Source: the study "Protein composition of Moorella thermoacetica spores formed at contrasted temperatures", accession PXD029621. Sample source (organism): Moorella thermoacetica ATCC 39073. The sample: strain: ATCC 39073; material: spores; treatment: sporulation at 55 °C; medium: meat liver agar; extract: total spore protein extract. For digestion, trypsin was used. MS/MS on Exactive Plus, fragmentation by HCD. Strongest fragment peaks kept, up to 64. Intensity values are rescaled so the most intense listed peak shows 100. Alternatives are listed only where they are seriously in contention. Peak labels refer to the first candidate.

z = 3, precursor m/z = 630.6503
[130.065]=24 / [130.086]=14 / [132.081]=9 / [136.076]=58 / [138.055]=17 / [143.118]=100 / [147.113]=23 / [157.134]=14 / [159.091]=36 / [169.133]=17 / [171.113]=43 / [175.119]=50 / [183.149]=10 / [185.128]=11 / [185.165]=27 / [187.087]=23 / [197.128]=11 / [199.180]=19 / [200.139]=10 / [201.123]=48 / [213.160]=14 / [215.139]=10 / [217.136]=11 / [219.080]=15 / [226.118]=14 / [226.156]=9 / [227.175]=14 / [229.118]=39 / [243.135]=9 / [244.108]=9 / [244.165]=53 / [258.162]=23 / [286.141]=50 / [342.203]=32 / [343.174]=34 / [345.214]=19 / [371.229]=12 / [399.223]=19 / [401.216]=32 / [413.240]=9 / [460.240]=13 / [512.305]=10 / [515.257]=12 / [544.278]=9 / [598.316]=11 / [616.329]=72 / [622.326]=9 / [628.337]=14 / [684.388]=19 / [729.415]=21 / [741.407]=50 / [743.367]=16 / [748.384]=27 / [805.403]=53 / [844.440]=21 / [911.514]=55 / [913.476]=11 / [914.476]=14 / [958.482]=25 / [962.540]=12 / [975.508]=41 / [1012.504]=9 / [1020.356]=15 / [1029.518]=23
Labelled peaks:
y1-NH3 130.09
a2 143.12
y1 147.11
b2 171.11
y2-H2O 226.16
y2 244.17
b3 286.14
internal DLL 342.20
y3 345.21
a4 371.23
b4 399.22
y4 460.24
b5 512.31
y6-H2O 598.32
y6 616.33
y7 729.42
y8 844.44
y9 958.48
y10 1029.52
Potential peptides: {"AVDLLMAM[Oxidation]ANDLGVDTPK": "weak, 55%", "AVDLLM[Oxidation]AMANDLGVDTPK": "weak, 40%"}
These differ only in where the modification sits.
Protein match: Carbon monoxide dehydrogenase/acetyl-CoA synthase subunit beta (P27989); Location: 556-573; Organism: Moorella thermoacetica; Observed mass: 1888.929 Da